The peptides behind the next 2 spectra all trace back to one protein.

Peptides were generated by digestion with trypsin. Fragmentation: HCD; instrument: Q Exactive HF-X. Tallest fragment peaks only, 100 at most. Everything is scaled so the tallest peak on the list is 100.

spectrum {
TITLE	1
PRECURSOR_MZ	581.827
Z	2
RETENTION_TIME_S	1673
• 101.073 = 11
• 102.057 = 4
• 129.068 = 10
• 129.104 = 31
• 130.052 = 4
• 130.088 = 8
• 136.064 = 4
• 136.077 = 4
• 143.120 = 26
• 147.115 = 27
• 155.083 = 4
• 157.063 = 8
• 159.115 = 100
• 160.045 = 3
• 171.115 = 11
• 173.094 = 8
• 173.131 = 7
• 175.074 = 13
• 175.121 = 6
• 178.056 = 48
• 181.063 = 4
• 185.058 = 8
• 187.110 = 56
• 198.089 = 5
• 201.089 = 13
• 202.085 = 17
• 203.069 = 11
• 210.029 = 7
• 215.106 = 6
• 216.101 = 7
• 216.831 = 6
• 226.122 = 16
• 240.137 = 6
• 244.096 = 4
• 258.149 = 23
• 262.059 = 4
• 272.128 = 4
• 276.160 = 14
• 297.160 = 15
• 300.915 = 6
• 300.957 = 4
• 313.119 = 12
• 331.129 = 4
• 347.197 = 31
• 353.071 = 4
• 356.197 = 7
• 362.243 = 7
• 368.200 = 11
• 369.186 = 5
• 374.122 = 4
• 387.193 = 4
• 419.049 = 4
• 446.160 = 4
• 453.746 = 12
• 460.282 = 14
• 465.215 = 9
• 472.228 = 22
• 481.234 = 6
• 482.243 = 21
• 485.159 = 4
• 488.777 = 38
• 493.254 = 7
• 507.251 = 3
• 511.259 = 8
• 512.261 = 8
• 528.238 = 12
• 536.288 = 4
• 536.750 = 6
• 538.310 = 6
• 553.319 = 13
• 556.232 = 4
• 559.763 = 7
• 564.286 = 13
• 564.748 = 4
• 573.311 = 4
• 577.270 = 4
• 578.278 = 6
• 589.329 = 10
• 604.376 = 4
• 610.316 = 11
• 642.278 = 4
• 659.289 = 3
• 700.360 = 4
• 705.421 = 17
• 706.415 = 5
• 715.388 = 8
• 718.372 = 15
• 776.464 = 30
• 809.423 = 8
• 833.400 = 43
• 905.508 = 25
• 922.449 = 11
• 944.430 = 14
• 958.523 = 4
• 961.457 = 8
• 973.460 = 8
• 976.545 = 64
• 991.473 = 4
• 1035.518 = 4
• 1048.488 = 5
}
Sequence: SVAEATELSKK
Certainty: confident
Labelled peaks: imm(E) = 102.06; y_1-H2O = 129.10; y_1-NH3 = 130.09; y_1 = 147.12; a_2 = 159.12; b_2 = 187.11; b_3-H2O = 240.14; b_3 = 258.15; internal AEA = 272.13; y_3 = 362.24; b_4-H2O = 369.19; b_4 = 387.19; y_9++ = 488.78; y_10++ = 538.31; precursor-NH3++ = 573.31; y_5 = 604.38; y_6 = 705.42; y_7 = 776.46; y_8 = 905.51; y_9 = 976.55

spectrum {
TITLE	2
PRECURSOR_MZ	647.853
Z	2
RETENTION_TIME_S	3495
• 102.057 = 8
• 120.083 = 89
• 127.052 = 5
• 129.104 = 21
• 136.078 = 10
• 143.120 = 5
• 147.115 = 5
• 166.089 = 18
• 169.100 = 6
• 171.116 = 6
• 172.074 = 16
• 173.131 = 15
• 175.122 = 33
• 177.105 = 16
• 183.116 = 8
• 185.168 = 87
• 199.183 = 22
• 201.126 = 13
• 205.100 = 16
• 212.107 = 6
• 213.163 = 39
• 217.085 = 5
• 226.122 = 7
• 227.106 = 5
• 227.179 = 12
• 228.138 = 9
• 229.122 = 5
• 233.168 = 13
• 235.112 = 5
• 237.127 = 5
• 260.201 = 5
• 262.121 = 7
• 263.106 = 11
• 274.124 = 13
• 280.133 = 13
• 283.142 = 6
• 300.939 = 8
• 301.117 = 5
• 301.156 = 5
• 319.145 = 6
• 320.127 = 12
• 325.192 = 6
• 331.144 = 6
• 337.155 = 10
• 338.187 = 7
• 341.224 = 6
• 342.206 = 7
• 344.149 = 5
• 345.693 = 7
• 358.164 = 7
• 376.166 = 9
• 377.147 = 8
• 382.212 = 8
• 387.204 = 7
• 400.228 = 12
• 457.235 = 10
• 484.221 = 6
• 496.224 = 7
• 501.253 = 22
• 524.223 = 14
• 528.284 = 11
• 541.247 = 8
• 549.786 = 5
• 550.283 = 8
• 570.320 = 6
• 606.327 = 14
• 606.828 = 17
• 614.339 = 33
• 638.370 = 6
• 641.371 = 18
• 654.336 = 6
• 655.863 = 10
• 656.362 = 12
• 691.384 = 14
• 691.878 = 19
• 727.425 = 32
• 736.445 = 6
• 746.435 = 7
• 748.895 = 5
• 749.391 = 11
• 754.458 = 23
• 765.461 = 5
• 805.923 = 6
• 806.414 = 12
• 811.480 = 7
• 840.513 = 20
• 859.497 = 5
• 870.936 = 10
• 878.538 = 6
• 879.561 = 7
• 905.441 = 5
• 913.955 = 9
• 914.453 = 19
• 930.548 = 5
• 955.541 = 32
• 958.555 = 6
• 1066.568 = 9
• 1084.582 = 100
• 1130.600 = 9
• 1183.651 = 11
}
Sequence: GDKVQLIGFGNF
Certainty: confident
Labelled peaks: imm(F) = 120.08; y_1 = 166.09; y_2-H2O = 262.12; y_2-NH3 = 263.11; y_2 = 280.13; b_3-H2O = 283.14; b_3 = 301.16; y_3-H2O = 319.15; y_3-NH3 = 320.13; y_3 = 337.16; internal VQL = 341.22; internal GFGN = 376.17; b_4-H2O = 382.21; b_4 = 400.23; y_4 = 484.22; y_5-NH3 = 524.22; b_5 = 528.28; y_5 = 541.25; b_6 = 641.37; y_6 = 654.34; b_7-H2O = 736.45; b_7 = 754.46; b_8 = 811.48; b_9 = 958.56

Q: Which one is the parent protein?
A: HU family DNA-binding protein (hbs, A0A1D2JWY2, Brochothrix thermosphacta).

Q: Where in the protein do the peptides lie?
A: SVAEATELSKK (10-20), GDKVQLIGFGNF (40-51).

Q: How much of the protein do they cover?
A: The protein has 91 residues and they cover 23 of them (25%).